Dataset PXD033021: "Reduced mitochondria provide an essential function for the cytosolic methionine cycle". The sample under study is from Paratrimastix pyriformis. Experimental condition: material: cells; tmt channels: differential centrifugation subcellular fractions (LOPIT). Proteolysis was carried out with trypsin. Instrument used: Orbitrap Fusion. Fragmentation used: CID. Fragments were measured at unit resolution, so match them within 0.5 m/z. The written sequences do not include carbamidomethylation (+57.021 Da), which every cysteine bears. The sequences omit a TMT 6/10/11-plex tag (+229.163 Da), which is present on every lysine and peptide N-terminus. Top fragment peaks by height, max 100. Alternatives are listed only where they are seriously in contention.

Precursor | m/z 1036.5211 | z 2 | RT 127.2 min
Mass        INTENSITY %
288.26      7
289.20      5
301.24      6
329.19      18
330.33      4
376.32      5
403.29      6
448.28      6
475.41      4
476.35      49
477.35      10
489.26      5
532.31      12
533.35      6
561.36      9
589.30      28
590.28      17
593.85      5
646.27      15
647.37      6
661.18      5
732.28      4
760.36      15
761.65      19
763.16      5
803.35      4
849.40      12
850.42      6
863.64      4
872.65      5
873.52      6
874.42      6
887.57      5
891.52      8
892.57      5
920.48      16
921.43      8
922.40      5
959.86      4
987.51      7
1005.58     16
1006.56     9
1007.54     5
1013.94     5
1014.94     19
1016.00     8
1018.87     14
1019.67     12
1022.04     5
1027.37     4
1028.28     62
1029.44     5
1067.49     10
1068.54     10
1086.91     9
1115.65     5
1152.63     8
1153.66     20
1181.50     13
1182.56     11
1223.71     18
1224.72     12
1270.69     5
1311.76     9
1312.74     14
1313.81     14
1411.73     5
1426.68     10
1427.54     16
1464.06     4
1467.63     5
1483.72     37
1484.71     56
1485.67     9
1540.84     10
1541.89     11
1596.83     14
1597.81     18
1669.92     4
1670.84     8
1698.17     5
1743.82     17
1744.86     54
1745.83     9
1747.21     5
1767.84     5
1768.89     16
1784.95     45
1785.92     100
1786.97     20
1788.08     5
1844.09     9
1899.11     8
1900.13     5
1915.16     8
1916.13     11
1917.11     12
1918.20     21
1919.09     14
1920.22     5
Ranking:
- VFIGNMNFASTEEDIR | very strong
Formula: C88[13C]4H143N22[15N]O29S
Precursor mass error: +1.4 ppm
From protein: Rna binding protein (PAPYR_7728, A0ABQ8UCA4)
Protein positions: 54-69
Measured neutral mass: 2071.028 Da
Order not shown by the fragments: S10-T11, I15-R16
Peak identities: y_2 = 288.26 | a_1 = 301.24 | b_1 = 329.19 | y_3 = 403.29 | a_2 = 448.28 | b_2 = 476.35 | b_2 13C = 477.35 | y_4 = 532.31 | a_3 = 561.36 | b_3 = 589.30 | b_5 = 760.36 | y_7 = 849.40 | y_7 13C = 850.42 | y_15(2+) = 872.65 | b_6-18 = 873.52 | b_6 = 891.52 | b_6 13C = 892.57 | y_8 = 920.48 | y_8 13C = 921.43 | b_7-18 = 987.51 | b_7 = 1005.58 | b_7 13C = 1006.56 | y_9 = 1067.49 | b_8 = 1152.63 | y_10 = 1181.50 | y_10 13C = 1182.56 | b_9 = 1223.71 | b_9 13C = 1224.72 | y_11 = 1312.74 | y_11 13C = 1313.81 | b_11 = 1411.73 | y_12 = 1426.68 | y_13 = 1483.72 | b_12 = 1540.84 | b_12 13C = 1541.89 | y_14 = 1596.83 | b_13 = 1669.92 | y_15 = 1743.82 | b_14-17 = 1767.84 | b_14 = 1784.95